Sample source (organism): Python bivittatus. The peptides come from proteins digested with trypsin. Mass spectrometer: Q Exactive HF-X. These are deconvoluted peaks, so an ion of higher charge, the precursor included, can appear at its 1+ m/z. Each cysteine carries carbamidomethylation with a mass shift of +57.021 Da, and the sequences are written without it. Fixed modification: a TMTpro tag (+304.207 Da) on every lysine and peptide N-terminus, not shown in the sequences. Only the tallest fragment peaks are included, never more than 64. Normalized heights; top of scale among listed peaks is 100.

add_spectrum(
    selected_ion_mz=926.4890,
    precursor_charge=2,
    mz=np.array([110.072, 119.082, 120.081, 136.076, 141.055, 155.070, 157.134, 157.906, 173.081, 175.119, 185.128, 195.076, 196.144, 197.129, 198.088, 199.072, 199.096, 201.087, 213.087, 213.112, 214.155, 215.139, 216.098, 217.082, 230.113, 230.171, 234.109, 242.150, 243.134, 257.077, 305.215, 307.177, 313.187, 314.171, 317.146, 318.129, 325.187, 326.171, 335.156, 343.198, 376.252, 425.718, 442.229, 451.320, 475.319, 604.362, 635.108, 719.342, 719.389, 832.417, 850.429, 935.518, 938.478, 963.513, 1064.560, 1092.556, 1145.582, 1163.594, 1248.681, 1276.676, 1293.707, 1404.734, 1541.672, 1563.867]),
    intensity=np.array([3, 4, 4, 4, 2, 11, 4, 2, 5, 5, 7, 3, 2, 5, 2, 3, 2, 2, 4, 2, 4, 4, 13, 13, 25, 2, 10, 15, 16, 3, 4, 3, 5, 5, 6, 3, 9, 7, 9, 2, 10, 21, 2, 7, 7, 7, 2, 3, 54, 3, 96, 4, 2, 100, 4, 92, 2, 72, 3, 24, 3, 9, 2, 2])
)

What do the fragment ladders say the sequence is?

From precursor m/z 926.4890 and charge 2+, the neutral mass comes to 1850.963 Da.

b series read N-terminus first; origin at a proton (1.007):
b1 376.252: +375.245 = A with the terminal +304.21
b2 475.319: +99.067 = V
b3 604.362: +129.043 = E
b4 719.389: +115.027 = D
b5 850.429: +131.040 = M
b6 963.513: +113.084 = L/I
b7 1092.556: +129.043 = E
b8 1163.594: +71.038 = A
b9 1276.676: +113.082 = L/I
b10 1404.734: +128.058 = Q
MH+ less water exceeds the last b ion by 429.23, corresponding to an unresolved gap

What the steps support is AVEDMLEALQ(429.23 Da); they leave the rest open. I and L are not distinguished.

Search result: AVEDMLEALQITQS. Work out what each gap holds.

429.23 Da is ITQS, whose residues add up to 429.222.
Total: 1850.962 Da calculated, 1850.963 Da from the precursor.

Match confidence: very strong, 99%
Fragment ions: 963.513 = b6, 850.429 = b5, 1092.556 = b7, 1163.594 = b8, 719.389 = b4, 230.113 = int(TQ), 1276.676 = b9, 243.134 = int(LE), 242.150 = int(LQ), 217.082 = y2-17, 216.098 = y2-18, 376.252 = b1, 234.109 = y2, 1404.734 = b10, 325.187 = int(QIT-18), 335.156 = y3, 475.319 = b2, 604.362 = b3, 185.128 = int(AL), 317.146 = y3-18, 314.171 = int(LEA), 313.187 = int(ALQ), 197.129 = int(IT-18), 214.155 = int(LQ-28), 1064.560 = a7, 215.139 = int(IT), 935.518 = a6, 157.134 = int(AL-28), 305.215 = whole tag, 1248.681 = a9, 832.417 = b5-18, 318.129 = y3-17, 201.087 = int(EA), 1145.582 = b8-18, 343.198 = int(QIT), 442.229 = int(EALQ)